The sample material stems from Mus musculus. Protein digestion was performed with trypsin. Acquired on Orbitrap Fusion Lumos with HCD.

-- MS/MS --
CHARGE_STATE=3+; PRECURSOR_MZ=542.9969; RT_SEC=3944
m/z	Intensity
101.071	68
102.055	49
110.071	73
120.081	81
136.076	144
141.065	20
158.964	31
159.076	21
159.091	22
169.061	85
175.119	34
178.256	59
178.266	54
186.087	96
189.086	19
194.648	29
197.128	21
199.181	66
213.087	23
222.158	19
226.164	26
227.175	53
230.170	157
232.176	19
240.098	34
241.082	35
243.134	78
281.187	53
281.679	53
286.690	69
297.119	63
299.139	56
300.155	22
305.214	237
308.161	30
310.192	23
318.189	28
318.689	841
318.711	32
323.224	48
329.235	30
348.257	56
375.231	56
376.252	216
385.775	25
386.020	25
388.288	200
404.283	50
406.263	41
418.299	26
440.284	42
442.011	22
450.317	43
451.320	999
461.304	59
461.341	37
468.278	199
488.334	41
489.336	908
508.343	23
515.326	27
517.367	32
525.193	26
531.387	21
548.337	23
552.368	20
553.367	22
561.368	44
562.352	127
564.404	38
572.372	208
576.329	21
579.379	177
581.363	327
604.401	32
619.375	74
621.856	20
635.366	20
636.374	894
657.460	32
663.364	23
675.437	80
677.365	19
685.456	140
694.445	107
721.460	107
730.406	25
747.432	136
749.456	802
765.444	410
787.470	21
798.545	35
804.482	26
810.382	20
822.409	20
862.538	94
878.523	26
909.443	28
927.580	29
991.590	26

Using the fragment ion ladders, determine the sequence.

Converting the precursor at m/z 542.9969 (3+) to neutral mass gives 1625.969 Da.

The y-ion series, read from the C-terminus, with a start of 19.018 (water plus a proton):
y1 451.320: +432.302 = K(+304.21)
y2 579.379: +128.059 = Q
y(n) 765.444: +186.065 = perhaps W, or A + D, or E + G (order unknown)
y(n) 878.523: +113.079 = L/I
Last y -> MH+ (whole peptide): 748.45 = an open gap

b series (read from the N-terminus; start 1.007, a proton):
b1 376.252: +375.245 = A with the terminal +304.21
b2 489.336: +113.084 = L/I
b3 636.374: +147.038 = M(+15.99)
b4 749.456: +113.082 = L/I
b5 862.538: +113.082 = L/I
b6 991.590: +129.052 = E
Beyond the last b ion, up to the whole peptide (MH+, less water): 617.38 = an open gap

Joining the ladders at b 991.590 and y 579.379: 57.01 = G

The assignment is [TMTpro]-AIM[Oxidation]LLEGQK[TMTpro], and calculation gives its mass as 1625.967 Da. The steps do not tell L from I, so the letters chosen there are not shown by the ladders.

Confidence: very strong
Ions assigned: 101.071: imm(Q) | 102.055: imm(E) | 186.087: int GQ | 199.181: int LL-CO | 226.164: y1++ | 227.175: int LL | 243.134: int LE | 281.679: y2-NH3++ | 300.155: int LEG | 305.214: intact tag | 310.192: y3-NH3++ | 348.257: a1 | 376.252: b1 | 451.320: y1 | 461.341: a2 | 489.336: b2 | 561.368: y2-H2O | 562.352: y2-NH3 | 572.372: b3-CH4SO | 579.379: y2 | 619.375: y3-NH3 | 636.374: b3 | 685.456: b4-CH4SO | 721.460: a4 | 747.432: y4-H2O | 749.456: b4 | 765.444: y4 | 798.545: b5-CH4SO | 862.538: b5 | 878.523: y5 | 927.580: b6-CH4SO | 991.590: b6